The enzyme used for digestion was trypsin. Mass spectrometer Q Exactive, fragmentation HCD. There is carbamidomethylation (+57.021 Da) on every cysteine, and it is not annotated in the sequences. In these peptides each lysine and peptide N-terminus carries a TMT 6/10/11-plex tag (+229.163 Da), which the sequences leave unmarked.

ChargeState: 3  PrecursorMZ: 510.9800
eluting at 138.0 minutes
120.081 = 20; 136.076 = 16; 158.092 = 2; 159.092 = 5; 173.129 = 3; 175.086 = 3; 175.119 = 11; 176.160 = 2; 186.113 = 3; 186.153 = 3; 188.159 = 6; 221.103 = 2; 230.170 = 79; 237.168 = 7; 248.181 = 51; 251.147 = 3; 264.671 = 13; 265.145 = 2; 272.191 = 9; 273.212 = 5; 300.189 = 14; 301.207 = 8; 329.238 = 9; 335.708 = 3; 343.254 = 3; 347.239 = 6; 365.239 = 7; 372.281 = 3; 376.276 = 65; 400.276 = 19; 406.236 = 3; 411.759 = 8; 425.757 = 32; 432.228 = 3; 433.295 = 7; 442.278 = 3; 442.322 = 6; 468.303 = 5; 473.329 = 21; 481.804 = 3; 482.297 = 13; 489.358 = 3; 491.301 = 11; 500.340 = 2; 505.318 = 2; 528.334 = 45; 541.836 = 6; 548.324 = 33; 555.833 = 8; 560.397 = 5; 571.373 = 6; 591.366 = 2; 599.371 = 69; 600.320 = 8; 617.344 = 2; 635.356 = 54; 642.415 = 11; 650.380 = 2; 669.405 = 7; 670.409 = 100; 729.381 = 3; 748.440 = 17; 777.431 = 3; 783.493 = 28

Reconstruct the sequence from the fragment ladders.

From precursor m/z 510.9800 and charge 3+, the neutral mass comes to 1529.918 Da.

Take water plus a proton (19.018) as the start and read the y series from the C-terminus:
y1 376.276: +357.258 = K(+229.16)
y2 491.301: +115.025 = D
y3 548.324: +57.023 = G
y4 635.356: +87.032 = S
y5 748.440: +113.084 = L/I
Last y ion to MH+: 782.49 = residues not identified by this step

b series, N-terminal residue first, counted from a proton (1.007):
b1 301.207: +300.200 = A with the terminal +229.16
b2 400.276: +99.069 = V
b3 528.334: +128.058 = Q
b4 599.371: +71.037 = A
b5 670.409: +71.038 = A
b6 783.493: +113.084 = L/I

The spectrum matches AVQAAILSGDK, whose calculated mass is 1529.918 Da. The ladders do not distinguish L from I.

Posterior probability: 0.99
Labelled peaks: {"230.170": "whole tag", "273.212": "a1", "301.207": "b1", "372.281": "a2", "376.276": "y1", "400.276": "b2", "491.301": "y2", "500.340": "a3", "528.334": "b3", "548.324": "y3", "571.373": "a4", "599.371": "b4", "617.344": "y4-H2O", "635.356": "y4", "642.415": "a5", "670.409": "b5", "748.440": "y5", "783.493": "b6"}